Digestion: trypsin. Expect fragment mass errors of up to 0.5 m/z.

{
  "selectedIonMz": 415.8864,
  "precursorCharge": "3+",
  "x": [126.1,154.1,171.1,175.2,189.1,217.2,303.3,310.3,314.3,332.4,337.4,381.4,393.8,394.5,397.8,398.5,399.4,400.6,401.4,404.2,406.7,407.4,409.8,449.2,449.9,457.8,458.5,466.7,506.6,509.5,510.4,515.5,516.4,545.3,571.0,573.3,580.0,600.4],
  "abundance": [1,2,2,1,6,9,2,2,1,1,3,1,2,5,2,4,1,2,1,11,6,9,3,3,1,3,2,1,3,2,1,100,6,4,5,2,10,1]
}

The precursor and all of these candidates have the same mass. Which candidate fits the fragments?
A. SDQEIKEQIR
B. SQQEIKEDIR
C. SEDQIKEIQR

(C)

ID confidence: 0.99
Assignments: 189.1 is a2+ | 217.2 is b2+ | 303.3 is y2+ | 337.4 is y5++ | 393.8 is y6++ | 457.8 is y7++ | 515.5 is y8++ | 545.3 is y4+ | 580.0 is y9++